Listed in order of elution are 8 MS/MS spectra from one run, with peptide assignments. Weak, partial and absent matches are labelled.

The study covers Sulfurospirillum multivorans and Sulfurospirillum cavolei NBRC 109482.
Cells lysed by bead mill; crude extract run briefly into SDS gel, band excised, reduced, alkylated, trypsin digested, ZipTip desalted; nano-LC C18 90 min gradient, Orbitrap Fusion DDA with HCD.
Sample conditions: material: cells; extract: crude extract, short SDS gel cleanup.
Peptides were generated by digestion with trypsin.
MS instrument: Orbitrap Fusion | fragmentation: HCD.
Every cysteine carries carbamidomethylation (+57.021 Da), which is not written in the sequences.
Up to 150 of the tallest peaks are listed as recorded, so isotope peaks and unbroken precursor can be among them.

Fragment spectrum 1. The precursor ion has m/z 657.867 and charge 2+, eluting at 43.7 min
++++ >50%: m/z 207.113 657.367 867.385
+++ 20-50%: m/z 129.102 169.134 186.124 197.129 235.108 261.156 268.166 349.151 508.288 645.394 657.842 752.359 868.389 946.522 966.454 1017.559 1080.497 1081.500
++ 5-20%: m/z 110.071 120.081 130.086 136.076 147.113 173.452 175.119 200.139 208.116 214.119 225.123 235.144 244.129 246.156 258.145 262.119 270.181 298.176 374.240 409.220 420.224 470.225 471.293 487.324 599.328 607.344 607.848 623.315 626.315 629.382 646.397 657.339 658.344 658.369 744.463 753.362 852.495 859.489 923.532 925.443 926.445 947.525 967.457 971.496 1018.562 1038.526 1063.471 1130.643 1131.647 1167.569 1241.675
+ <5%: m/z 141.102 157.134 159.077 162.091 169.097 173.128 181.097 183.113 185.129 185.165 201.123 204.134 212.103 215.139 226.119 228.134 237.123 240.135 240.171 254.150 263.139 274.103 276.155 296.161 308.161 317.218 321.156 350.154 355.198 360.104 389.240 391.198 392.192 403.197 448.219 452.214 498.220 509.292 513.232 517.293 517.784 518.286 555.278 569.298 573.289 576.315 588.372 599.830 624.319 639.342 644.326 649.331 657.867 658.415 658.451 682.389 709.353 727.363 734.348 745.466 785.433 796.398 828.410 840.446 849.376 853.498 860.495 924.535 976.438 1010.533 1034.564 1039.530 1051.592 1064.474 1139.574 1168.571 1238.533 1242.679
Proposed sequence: VYQAGLLHDIGK at M+1
Confidence: high, 90%
Protein: HD/GGDEF regulatory protein (SMUL_1350, A0AA86ANB7)
Explained peaks:
  147.11 y1 +K
  204.13 y2 +G
  317.22 y3 +I
  682.39 y6 +LHD
  852.50 y8 +GL
  923.53 y9 +A
  1051.59 y10 +Q
  263.14 b2 +VY
  391.20 b3 +Q
  129.10 y1-18
  130.09 y1-17
  186.12 y2-18
  1034.56 y10-17
  517.29 y10-18^2
  517.78 y10-17^2
  235.14 a2
  657.37 prec^2
  110.07 immonium H
  136.08 immonium Y
  518.29 y10-17^2 13C
  657.87 prec^2 13C
  853.50 y8 13C
  924.54 y9 13C

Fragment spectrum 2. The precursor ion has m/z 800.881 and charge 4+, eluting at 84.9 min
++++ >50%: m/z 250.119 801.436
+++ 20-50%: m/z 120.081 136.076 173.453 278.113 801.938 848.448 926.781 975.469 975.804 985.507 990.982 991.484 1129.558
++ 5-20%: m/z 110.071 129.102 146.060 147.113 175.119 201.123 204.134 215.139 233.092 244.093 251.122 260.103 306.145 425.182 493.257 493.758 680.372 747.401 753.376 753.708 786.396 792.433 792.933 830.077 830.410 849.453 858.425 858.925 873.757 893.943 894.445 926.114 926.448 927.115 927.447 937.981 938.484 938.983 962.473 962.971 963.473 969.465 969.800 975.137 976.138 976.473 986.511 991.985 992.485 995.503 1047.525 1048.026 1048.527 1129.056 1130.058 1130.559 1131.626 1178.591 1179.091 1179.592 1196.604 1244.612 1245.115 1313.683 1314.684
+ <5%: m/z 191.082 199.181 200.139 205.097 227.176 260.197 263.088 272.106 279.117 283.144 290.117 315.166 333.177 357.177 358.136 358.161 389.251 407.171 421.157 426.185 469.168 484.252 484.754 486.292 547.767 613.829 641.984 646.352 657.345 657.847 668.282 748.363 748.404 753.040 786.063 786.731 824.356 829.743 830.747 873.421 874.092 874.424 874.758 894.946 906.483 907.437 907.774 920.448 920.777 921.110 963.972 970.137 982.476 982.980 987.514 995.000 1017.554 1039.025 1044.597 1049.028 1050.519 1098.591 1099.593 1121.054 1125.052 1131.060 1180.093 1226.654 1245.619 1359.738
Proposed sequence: NYFGTMMVYLGHADGMVSGAIHTTQETIR
Confidence: very high, 99%
Protein: Phosphate acetyltransferase (pta, A0AA86DY27)
Explained peaks:
  175.12 y1 +R
  389.25 y3 +TI
  646.35 y5 +QE
  747.40 y6 +T
  848.45 y7 +T
  985.51 y8 +H
  493.26 y8^2
  1098.59 y9 +I
  1226.65 y11 +GA
  613.83 y11^2
  1313.68 y12 +S
  657.35 y12^2
  858.43 y16^2
  893.94 y17^2 +A
  962.47 y18^2 +H
  641.98 y18^3
  990.98 y19^2 +G
  1047.53 y20^2 +L
  1129.06 y21^2 +Y
  753.04 y21^3
  1178.59 y22^2 +V
  786.06 y22^3
  829.74 y23^3 +M
  873.42 y24^3 +M
  926.11 y26^3 +GT
  975.14 y27^3 +F
  278.11 b2 +NY
  425.18 b3 +F
  315.17 y5-17^2
  484.25 y8-18^2
  260.10 b2-18
  407.17 b3-18
  250.12 a2
  205.10 internal FG
  215.14 internal TI
  244.09 internal ADG
  263.09 internal MM
  272.11 internal GTM-18
  290.12 internal GTM
  306.15 internal FGT
  421.16 internal GTMM
  110.07 immonium H
  120.08 immonium F
  136.08 immonium Y
  251.12 a2 13C
  279.12 b2 13C
  426.19 b3 13C
  484.75 y8-18^2 13C
  493.76 y8^2 13C
  657.85 y12^2 13C
  748.40 y6 13C
  753.38 y21^3 13C
  753.71 y21^3 13C2
  786.40 y22^3 13C
  786.73 y22^3 13C2
  830.08 y23^3 13C
  830.41 y23^3 13C2
  830.75 y23^3 13C3
  849.45 y7 13C
  858.93 y16^2 13C
  873.76 y24^3 13C
  874.09 y24^3 13C2
  874.42 y24^3 13C3
  894.45 y17^2 13C
  894.95 y17^2 13C2
  926.45 y26^3 13C
  926.78 y26^3 13C2
  927.12 y26^3 13C3
  962.97 y18^2 13C
  963.47 y18^2 13C2
  963.97 y18^2 13C3
  975.47 y27^3 13C
  975.80 y27^3 13C2
  976.14 y27^3 13C3
  986.51 y8 13C
  987.51 y8 13C2
  991.48 y19^2 13C
  991.99 y19^2 13C2
  992.49 y19^2 13C3
  1048.03 y20^2 13C
  1048.53 y20^2 13C2
  1049.03 y20^2 13C3
  1099.59 y9 13C
  1129.56 y21^2 13C
  1130.06 y21^2 13C2
  1130.56 y21^2 13C3
  1179.09 y22^2 13C
  1179.59 y22^2 13C2
  1180.09 y22^2 13C3
  1314.68 y12 13C

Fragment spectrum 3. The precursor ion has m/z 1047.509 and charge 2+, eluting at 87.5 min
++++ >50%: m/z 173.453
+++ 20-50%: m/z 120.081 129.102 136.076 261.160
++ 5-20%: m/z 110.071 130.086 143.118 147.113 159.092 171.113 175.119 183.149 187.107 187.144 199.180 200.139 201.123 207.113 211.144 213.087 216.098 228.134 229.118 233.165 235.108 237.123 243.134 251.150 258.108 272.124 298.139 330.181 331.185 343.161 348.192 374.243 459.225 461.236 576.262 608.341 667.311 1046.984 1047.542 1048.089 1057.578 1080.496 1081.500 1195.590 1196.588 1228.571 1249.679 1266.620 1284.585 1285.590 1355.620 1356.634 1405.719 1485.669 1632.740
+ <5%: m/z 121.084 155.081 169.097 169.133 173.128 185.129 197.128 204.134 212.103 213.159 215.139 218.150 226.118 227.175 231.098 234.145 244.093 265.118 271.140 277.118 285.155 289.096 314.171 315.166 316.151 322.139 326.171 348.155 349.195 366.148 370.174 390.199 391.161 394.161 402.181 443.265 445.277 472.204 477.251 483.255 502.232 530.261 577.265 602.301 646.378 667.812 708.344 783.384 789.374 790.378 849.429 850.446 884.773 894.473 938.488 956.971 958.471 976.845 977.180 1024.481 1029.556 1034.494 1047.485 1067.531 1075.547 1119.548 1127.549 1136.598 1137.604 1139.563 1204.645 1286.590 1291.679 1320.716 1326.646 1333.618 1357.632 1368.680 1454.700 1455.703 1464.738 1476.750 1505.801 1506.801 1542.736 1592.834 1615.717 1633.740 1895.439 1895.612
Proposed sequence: LFSIFEAGFGSFNVDANEK at M+2
Confidence: very high, 99%
Protein: Methyl-accepting chemotaxis protein (SMUL_0302, A0AA86AJU1)
Explained peaks:
  147.11 y1 +K
  390.20 y3 +NE
  461.24 y4 +A
  576.26 y5 +D
  789.37 y7 +NV
  1080.50 y10 +GSF
  1284.59 y12 +GF
  1355.62 y13 +A
  261.16 b2 +LF
  348.19 b3 +S
  608.34 b5 +IF
  129.10 y1-18
  130.09 y1-17
  330.18 b3-18
  443.27 b4-18
  233.17 a2
  258.11 internal EAG
  348.16 internal FEA
  120.08 immonium F
  121.08 immonium F 13C
  331.19 b3-18 13C
  349.20 b3 13C
  577.27 y5 13C
  790.38 y7 13C
  1081.50 y10 13C
  1285.59 y12 13C
  1286.59 y12 13C2
  1356.63 y13 13C
  1357.63 y13 13C2

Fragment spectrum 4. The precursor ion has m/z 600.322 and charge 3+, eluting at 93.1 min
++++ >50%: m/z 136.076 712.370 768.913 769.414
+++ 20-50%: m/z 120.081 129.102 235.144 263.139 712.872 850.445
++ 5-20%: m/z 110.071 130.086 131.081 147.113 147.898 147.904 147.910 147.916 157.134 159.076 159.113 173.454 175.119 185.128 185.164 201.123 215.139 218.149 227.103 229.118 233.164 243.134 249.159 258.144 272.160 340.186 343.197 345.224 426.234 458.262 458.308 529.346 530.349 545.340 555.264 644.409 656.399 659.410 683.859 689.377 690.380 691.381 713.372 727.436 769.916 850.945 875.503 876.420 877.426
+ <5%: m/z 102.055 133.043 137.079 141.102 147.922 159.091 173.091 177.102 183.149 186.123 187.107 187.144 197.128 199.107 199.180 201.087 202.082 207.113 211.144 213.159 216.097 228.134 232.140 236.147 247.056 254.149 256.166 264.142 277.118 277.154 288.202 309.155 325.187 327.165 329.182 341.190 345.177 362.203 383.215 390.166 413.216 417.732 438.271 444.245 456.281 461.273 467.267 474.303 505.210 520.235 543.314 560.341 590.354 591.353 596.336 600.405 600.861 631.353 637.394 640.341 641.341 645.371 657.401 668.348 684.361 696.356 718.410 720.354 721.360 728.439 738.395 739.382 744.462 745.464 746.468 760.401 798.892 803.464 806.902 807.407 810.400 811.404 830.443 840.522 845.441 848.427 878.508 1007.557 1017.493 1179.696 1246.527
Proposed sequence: VYLGSAELAALCALLGR, carrying a sodium ion in place of a proton (+21.982 Da) at an undetermined site
Confidence: high, 90%
Explained peaks:
  175.12 y1 +R
  232.14 y2 +G
  345.22 y3 +L
  458.31 y4 +L
  529.35 y5 +A
  689.38 y6 +C
  640.34 y12^2
  683.86 y13^2 +S
  712.37 y14^2 +G
  768.91 y15^2 +L
  850.45 y16^2 +Y
  263.14 b2 +VY
  760.40 y15-17^2
  235.14 a2
  131.08 internal SA-28
  157.13 internal LA-28
  159.08 internal SA
  185.13 internal LA
  216.10 internal GSA
  249.16 internal YL-28
  256.17 internal LAA
  258.14 internal LGS
  277.15 internal YL
  329.18 internal LGSA
  133.04 immonium C(cam)
  136.08 immonium Y
  137.08 immonium Y 13C
  236.15 a2 13C
  264.14 b2 13C
  530.35 y5 13C
  684.36 y13^2 13C
  690.38 y6 13C
  712.87 y14^2 13C
  713.37 y14^2 13C2
  769.41 y15^2 13C
  769.92 y15^2 13C2
  850.95 y16^2 13C

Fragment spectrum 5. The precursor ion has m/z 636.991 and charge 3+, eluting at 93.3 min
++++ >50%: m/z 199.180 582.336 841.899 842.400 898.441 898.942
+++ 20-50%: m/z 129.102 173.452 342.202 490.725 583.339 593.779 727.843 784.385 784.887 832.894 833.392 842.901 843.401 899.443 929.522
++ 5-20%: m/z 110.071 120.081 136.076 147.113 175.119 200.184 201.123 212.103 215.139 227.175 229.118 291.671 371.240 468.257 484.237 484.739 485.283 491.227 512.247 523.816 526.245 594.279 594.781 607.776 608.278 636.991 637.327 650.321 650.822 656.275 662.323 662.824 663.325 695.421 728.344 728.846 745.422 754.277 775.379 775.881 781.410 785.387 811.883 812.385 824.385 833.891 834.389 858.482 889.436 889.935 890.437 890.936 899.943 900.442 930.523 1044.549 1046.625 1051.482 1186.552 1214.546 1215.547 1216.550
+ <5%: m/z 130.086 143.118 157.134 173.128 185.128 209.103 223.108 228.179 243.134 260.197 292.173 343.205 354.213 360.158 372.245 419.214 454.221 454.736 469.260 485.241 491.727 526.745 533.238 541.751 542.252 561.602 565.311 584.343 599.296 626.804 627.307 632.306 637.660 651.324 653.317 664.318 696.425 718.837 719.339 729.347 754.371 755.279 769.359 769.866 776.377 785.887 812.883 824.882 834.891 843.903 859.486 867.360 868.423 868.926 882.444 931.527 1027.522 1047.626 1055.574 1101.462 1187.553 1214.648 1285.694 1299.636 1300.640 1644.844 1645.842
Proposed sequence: ILDLMAAVDAYIPNPVR + a calcium ion in place of two protons (+37.947 Da) (site open)
Confidence: high, 90%
Protein: Elongation factor Tu (tuf, A0AA86DX87)
Explained peaks:
  175.12 y1 +R
  371.24 y3 +PV
  485.28 y4 +N
  582.34 y5 +P
  291.67 y5^2
  695.42 y6 +I
  858.48 y7 +Y
  929.52 y8 +A
  541.75 y9^2 +D[Cation:Ca]
  626.80 y11^2 +AV
  662.32 y12^2 +A
  727.84 y13^2 +M
  784.39 y14^2 +L
  841.90 y15^2 +D
  561.60 y15^3
  898.44 y16^2 +L
  599.30 y16^3
  227.18 b2 +IL
  342.20 b3 +D
  1051.48 b10
  1214.55 b11 +Y
  354.21 y3-17
  468.26 y4-17
  565.31 y5-17
  533.24 y9-17^2
  653.32 y12-18^2
  718.84 y13-18^2
  775.38 y14-18^2
  832.89 y15-18^2
  833.39 y15-17^2
  889.44 y16-18^2
  199.18 a2
  1186.55 a11
  636.99 prec^3
  201.12 internal LD-28
  212.10 internal PN
  229.12 internal LD
  360.16 internal DLM
  136.08 immonium Y
  200.18 a2 13C
  228.18 b2 13C
  292.17 y5^2 13C
  343.21 b3 13C
  372.25 y3 13C
  469.26 y4-17 13C
  542.25 y9^2 13C
  583.34 y5 13C
  584.34 y5 13C2
  627.31 y11^2 13C
  637.33 prec^3 13C
  637.66 prec^3 13C2
  662.82 y12^2 13C
  663.33 y12^2 13C2
  696.43 y6 13C
  719.34 y13-18^2 13C
  728.34 y13^2 13C
  728.85 y13^2 13C2
  729.35 y13^2 13C3
  775.88 y14-18^2 13C
  776.38 y14-18^2 13C2
  784.89 y14^2 13C
  785.39 y14^2 13C2
  785.89 y14^2 13C3
  833.89 y15-17^2 13C
  834.39 y15-17^2 13C2
  834.89 y15-17^2 13C3
  842.40 y15^2 13C
  842.90 y15^2 13C2
  843.40 y15^2 13C3
  859.49 y7 13C
  889.94 y16-18^2 13C
  890.44 y16-18^2 13C2
  890.94 y16-18^2 13C3
  898.94 y16^2 13C
  899.44 y16^2 13C2
  899.94 y16^2 13C3
  930.52 y8 13C
  931.53 y8 13C2
  1187.55 a11 13C
  1215.55 b11 13C
  1216.55 b11 13C2

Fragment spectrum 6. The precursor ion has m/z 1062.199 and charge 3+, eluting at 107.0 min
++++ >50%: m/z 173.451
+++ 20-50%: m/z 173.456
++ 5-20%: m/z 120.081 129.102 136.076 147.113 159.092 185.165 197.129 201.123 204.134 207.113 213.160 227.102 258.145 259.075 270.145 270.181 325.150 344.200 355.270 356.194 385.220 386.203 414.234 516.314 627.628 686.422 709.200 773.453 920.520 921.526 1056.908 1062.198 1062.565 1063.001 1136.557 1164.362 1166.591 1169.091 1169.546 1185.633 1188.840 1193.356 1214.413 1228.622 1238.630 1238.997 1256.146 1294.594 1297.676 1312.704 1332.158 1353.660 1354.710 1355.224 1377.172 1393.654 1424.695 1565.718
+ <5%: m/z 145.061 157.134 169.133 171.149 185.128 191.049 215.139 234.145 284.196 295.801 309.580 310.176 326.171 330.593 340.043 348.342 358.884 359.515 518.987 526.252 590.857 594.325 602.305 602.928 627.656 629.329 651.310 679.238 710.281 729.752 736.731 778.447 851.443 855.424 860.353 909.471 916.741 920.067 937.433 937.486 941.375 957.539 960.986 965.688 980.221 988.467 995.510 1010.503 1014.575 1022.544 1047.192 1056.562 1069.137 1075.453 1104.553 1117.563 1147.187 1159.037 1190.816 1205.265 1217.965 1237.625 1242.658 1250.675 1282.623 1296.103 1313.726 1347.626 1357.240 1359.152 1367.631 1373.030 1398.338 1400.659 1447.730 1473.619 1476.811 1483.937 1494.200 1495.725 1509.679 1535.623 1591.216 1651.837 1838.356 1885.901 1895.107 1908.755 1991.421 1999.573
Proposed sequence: VLGITLSEEEKAQM[Oxidation]GASWAMDFSGIIQQK at M+1
Confidence: low, 60%
Not ruled out: VLGITLSEEEKAQMGASW[Oxidation]AMDFSGIIQQK at M+1 (very low, 25%)
Same sequence; the site is what is uncertain.
Protein: Formate dehydrogenase, catalytic subunit alpha FdhA (fdhA3, A0AA86AQU3)
Explained peaks (first sequence):
  147.11 y1 +K
  516.31 y4 +IQQ
  686.42 y6 +GI
  773.45 y7 +S
  920.52 y8 +F
  1166.59 y10 +MD
  1237.63 y11 +A
  213.16 b2 +VL
  270.18 b3 +G
  129.10 y1-18
  258.15 y2-17
  385.22 y3-18
  386.20 y3-17
  185.17 a2
  120.08 immonium F
  159.09 immonium W
  921.53 y8 13C
  1238.63 y11 13C

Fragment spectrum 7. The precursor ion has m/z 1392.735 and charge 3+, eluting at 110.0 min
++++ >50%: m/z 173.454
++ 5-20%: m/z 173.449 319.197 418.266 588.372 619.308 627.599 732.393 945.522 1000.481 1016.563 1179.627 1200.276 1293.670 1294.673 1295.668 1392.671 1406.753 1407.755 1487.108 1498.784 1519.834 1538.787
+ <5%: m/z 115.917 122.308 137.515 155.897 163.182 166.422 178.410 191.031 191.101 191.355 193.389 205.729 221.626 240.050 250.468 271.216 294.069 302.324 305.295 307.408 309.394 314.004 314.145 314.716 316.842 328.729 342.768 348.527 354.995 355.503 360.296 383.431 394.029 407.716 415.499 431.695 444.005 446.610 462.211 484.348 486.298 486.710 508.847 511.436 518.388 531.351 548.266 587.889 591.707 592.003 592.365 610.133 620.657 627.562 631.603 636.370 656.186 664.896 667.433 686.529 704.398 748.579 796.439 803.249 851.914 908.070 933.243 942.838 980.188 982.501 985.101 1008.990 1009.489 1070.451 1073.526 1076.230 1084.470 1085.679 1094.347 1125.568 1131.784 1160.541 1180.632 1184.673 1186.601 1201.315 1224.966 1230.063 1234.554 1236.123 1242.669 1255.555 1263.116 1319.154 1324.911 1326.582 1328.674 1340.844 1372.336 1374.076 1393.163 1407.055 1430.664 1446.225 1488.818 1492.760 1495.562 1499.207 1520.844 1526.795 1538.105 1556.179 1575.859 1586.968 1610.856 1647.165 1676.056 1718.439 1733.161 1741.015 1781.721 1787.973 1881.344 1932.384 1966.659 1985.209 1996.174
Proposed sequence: LTQEQADQMGLDKIVMNTLVNQALLLNYADEIGLVATK at M+2
Confidence: high, 85%
Not ruled out: other (very low, 15%)
Protein: Peptidyl-prolyl cis-trans isomerase (SMUL_2042, A0AA86APA5)
Explained peaks:
  319.20 y3 +ATK
  418.27 y4 +V
  531.35 y5 +L
  588.37 y6 +G
  945.52 y9 +DEI
  1016.56 y10 +A
  1179.63 y11 +Y
  1293.67 y12 +N
  1406.75 y13 +L
  1519.83 y14 +L
  1008.99 b18^2
  1236.12 b22^2
  1084.47 b10-18
  1000.48 b18-17^2
  1263.12 b23-17^2
  314.15 internal NQA
  1009.49 b18^2 13C
  1180.63 y11 13C
  1294.67 y12 13C
  1295.67 y12 13C2
  1407.76 y13 13C
  1520.84 y14 13C

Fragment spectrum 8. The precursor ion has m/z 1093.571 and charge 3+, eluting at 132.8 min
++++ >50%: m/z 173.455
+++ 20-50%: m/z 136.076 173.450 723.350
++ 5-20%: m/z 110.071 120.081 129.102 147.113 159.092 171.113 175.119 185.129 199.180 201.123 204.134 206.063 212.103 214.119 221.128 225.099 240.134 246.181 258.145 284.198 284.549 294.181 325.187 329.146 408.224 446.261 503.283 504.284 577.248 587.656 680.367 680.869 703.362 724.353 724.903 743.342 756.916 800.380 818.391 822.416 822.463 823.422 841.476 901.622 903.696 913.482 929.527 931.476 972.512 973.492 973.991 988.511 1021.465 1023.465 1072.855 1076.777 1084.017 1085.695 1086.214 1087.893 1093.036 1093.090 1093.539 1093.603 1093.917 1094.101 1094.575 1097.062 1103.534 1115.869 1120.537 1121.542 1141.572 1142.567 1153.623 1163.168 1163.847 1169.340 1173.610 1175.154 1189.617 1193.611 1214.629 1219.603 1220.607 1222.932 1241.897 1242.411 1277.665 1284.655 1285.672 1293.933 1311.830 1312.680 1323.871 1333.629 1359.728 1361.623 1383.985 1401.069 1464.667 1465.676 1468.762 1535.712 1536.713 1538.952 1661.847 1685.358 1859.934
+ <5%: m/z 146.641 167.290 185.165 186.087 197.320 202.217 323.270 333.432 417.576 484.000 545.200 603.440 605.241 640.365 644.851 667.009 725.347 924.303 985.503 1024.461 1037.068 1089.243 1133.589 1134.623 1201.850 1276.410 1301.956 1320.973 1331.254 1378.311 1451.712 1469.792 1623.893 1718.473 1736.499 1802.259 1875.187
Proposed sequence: KNTTAWTAATTLVIGLVAMCELIDAEGGLEK at M+2
Confidence: high, 90%
Protein: Aminotransferase (SMUL_2665, A0AA86ANF0)
Explained peaks:
  147.11 y1 +K
  446.26 y4 +GLE
  503.28 y5 +G
  703.36 y7 +AE
  818.39 y8 +D
  931.48 y9 +I
  1173.61 y11 +EL
  1333.63 y12 +C
  1464.67 y13 +M
  1535.71 y14 +A
  1359.73 b13
  680.37 b13^2
  129.10 y1-18
  258.15 y2-18
  800.38 y8-18
  1193.61 y23-17^2
  214.12 b4-18^2
  159.09 immonium W
  504.28 y5 13C
  680.87 b13^2 13C
  1465.68 y13 13C
  1536.71 y14 13C